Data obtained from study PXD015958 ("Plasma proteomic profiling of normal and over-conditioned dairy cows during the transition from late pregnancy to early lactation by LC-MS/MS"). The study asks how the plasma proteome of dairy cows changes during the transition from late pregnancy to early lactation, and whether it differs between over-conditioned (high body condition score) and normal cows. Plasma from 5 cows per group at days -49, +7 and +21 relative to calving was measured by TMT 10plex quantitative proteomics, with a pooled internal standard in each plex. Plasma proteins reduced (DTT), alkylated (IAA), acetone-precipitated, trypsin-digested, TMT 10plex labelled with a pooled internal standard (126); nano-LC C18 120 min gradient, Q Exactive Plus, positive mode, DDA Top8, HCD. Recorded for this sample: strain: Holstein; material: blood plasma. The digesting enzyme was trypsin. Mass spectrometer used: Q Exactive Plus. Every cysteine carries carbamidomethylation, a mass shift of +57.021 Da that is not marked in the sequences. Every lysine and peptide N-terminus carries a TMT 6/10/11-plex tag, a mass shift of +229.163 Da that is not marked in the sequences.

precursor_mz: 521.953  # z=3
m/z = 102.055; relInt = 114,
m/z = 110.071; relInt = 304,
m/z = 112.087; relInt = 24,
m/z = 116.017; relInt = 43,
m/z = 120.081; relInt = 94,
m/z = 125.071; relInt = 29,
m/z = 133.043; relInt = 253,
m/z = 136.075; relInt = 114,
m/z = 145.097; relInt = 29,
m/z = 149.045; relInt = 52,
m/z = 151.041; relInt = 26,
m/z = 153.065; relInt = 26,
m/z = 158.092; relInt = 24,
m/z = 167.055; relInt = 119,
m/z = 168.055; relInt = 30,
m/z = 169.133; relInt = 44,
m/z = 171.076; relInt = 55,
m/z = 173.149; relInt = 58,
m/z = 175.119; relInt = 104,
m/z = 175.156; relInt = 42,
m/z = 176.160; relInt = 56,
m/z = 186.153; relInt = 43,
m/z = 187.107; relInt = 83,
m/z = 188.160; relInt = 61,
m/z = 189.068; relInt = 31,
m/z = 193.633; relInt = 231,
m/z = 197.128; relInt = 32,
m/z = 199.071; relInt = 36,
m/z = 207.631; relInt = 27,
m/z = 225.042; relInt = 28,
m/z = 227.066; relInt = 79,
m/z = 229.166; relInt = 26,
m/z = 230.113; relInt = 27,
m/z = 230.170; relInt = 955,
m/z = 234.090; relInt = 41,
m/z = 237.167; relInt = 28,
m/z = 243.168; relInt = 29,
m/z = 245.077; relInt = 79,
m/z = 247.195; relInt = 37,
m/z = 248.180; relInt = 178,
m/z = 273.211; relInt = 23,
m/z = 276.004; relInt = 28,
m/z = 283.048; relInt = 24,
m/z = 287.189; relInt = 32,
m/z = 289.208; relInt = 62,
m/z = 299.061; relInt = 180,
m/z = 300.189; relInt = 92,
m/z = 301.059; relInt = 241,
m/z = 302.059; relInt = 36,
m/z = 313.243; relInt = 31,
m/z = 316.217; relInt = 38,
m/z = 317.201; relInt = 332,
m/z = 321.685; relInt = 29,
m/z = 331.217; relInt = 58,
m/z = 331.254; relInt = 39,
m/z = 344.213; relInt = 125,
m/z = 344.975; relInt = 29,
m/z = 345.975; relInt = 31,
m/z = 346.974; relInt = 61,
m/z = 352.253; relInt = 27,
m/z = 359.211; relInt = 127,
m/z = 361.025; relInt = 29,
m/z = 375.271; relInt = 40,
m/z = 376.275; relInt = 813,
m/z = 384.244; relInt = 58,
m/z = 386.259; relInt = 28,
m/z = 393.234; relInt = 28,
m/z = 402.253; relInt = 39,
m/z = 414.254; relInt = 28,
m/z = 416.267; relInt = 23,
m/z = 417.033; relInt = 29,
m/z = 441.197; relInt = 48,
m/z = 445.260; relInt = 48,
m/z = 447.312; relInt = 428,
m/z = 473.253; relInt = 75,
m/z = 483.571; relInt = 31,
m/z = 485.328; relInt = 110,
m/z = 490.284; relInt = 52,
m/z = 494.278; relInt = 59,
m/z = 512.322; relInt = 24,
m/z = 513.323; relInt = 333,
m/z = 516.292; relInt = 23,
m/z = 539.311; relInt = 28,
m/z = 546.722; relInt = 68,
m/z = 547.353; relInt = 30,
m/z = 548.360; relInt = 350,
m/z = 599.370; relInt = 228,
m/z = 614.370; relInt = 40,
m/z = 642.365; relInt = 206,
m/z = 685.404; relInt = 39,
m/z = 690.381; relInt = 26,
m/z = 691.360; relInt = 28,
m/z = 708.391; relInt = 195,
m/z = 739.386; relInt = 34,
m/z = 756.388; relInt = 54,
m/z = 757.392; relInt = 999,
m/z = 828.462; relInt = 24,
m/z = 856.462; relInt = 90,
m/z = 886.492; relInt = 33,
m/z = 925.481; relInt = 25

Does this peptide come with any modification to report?
No, none to report.

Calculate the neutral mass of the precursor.
First m/z − 1.00728, then × 3: 1562.837 Da.

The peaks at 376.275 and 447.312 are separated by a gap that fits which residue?
Spacing 71.037 -> alanine (A), residue mass 71.037.

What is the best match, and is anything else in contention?
#1 SPVEDVCTAK	99%

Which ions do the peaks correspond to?
immonium E at 102.055; immonium C(cam) at 133.043; tag ion at 230.170; a1 at 289.208; b1 at 317.201; y1 at 376.275; a2 at 386.259; b2 at 414.254; internal-PVED at 441.197; y2 at 447.312; a3 at 485.328; b3 at 513.323; y3 at 548.360; a4 at 614.370; b4 at 642.365; y4-H2O at 690.381; y4-NH3 at 691.360; y4 at 708.391; b5-H2O at 739.386; b5 at 757.392; a6 at 828.462; b6 at 856.462